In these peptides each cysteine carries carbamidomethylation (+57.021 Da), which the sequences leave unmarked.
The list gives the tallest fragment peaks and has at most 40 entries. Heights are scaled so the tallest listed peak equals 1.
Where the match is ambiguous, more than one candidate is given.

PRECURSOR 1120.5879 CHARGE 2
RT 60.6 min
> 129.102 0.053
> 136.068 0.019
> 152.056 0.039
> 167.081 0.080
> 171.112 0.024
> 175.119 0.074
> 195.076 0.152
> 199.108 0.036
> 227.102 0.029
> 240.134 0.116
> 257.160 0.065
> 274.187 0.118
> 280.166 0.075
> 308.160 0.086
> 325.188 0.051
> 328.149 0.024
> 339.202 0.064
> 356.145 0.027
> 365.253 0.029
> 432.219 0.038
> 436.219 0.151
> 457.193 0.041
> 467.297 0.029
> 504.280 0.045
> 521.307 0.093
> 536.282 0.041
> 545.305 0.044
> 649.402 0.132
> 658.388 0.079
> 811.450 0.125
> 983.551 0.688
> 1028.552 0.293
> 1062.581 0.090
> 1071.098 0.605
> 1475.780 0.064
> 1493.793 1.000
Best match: IS[Phospho]PIQKPQGLDPVEILQER [strong, 90%]
Calculated monoisotopic mass: 2239.1613 Da; Intensity explained: 55%; Bond coverage: 7 of 18; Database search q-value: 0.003; Protein: SWI/SNF-related matrix-associated actin-dependent regulator of chromatin subfamily A member 2 (SMARCA2, P51531); Position in protein: 328-346; Species: Homo sapiens
Explained peaks: int. GL (171.112); y1 (175.119); int. QK (257.160); b3-H3PO4 (280.166); int. PIQ (339.202); y3 (432.219); int. PIQK (467.297); b5-H3PO4 (521.307); y4 (545.305); b6-H3PO4 (649.402); y5 (658.388); y14++ (811.450); y8 (983.551); y13-H2O (1475.780); y13 (1493.793)

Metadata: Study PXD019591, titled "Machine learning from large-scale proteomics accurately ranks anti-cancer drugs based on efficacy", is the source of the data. Sample from Homo sapiens. Recorded for this sample: material: cancer cell line. Digest: trypsin. Instrument: Q Exactive Plus.